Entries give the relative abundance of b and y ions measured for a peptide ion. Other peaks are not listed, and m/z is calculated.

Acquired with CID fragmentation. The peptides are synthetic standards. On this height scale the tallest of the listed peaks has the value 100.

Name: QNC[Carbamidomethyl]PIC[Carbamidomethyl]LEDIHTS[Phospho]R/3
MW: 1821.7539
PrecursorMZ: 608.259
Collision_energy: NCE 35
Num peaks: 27
175.119 2 y1
243.109 21 b2
290.616 3 y4²⁺
342.117 10 y2
347.158 6 y5²⁺
403.139 11 b3
404.671 13 y6²⁺
443.165 5 y3
469.192 13 y7²⁺
500.192 1 b4
525.734 24 y8²⁺
580.224 42 y4
613.276 11 b5
662.292 100 y10²⁺
690.805 6 b11²⁺
693.308 3 y5
710.818 100 y11²⁺
741.329 12 b12²⁺
773.307 5 b6
790.833 25 y12²⁺
808.335 7 y6
824.828 2 b13²⁺
847.855 7 y13²⁺
937.378 6 y7
1015.434 2 b8
1050.462 6 y8
1130.460 3 b9

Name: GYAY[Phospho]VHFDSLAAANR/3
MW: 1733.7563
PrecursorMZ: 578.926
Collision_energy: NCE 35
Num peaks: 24
216.122 2 y4²⁺
221.092 6 b2
292.129 3 b3
351.698 1 y7²⁺
360.199 3 y3
409.212 4 y8²⁺
431.236 7 y4
459.681 1 b7²⁺
502.273 10 y5
517.194 3 b8²⁺
535.159 6 b4
551.275 15 y10²⁺
560.710 24 b9²⁺
600.810 7 y11²⁺
615.357 1 y6
617.252 6 b10²⁺
634.227 1 b5
652.771 6 b11²⁺
688.290 2 b12²⁺
702.389 3 y7
722.324 22 y12²⁺
757.843 100 y13²⁺
780.830 1 b14²⁺
817.416 2 y8

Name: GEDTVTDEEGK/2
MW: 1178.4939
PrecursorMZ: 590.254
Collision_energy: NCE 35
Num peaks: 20
187.071 4 b2
204.134 3 y2
302.098 7 b3
333.177 3 y3
403.146 12 b4
439.709 2 y8²⁺
462.219 9 y4
497.222 8 y9²⁺
502.214 33 b5
561.743 3 y10²⁺
577.246 14 y5
603.262 4 b6
678.294 100 y6
718.289 3 b7
777.362 25 y7
847.332 3 b8
878.410 13 y8
976.374 9 b9
993.437 21 y9
1033.396 1 b10